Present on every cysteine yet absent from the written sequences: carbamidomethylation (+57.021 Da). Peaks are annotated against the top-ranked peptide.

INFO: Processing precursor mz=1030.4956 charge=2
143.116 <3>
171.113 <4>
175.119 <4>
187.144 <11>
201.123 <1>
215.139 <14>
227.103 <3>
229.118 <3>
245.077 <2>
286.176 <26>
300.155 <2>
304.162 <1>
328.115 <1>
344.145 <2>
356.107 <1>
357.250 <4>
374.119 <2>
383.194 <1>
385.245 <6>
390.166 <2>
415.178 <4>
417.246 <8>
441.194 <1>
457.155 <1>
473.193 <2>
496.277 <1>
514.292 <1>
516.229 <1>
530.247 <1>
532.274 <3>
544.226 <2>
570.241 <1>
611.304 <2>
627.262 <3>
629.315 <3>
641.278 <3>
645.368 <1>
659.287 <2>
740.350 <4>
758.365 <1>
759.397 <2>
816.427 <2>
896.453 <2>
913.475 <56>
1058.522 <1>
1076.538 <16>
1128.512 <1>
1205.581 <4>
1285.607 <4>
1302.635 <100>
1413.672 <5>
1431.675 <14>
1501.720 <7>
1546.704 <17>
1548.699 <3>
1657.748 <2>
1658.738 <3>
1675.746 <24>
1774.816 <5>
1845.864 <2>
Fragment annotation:
| m/z | ion |
|---|---|
| 171.113 | int. AV |
| 175.119 | y1 |
| 187.144 | a2 |
| 201.123 | int. VE-CO |
| 215.139 | b2 |
| 227.103 | int. EP |
| 229.118 | int. VE |
| 245.077 | int. ED |
| 286.176 | b3 |
| 300.155 | int. AVE |
| 304.162 | y2 |
| 344.145 | int. VED |
| 356.107 | int. EDE-H2O |
| 357.250 | a4 |
| 374.119 | int. EDE |
| 385.245 | b4 |
| 390.166 | int. PEY |
| 417.246 | y3 |
| 496.277 | b5-H2O |
| 514.292 | b5 |
| 532.274 | y4 |
| 611.304 | b6-H2O |
| 629.315 | b6 |
| 740.350 | b7-H2O |
| 758.365 | b7 |
| 759.397 | y6 |
| 816.427 | y7 |
| 896.453 | y8-NH3 |
| 913.475 | y8 |
| 1058.522 | y9-H2O |
| 1076.538 | y9 |
| 1205.581 | y10 |
| 1285.607 | y11-NH3 |
| 1302.635 | y11 |
| 1413.672 | y12-H2O |
| 1431.675 | y12 |
| 1546.704 | y13 |
| 1657.748 | y14-H2O |
| 1658.738 | y14-H2O 13C |
| 1675.746 | y14 |
| 1774.816 | y15 |
| 1845.864 | y16 |
Top hit: TIAVEDEPEYPGNLDLER
Probability: 99%
PTMs: none
Explained intensity: 90%
Bonds covered: 15 of 17
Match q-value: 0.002
Precursor neutral mass: 2058.977 Da
Cleavage: one end was not made by the enzyme

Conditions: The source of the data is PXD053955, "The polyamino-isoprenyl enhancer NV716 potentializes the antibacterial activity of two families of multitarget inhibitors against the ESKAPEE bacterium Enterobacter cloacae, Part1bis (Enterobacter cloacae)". The sample was prepared from Enterobacter cloacae. Conditions of this sample: strain: ATCC 23355; material: cell lysate; extract: streptavidin enrichment of click-labelled proteins. The protease used was trypsin. Instrument of acquisition: Q Exactive Plus. Fragment m/z values are singly charged equivalents where a charge could be assigned, and as recorded otherwise.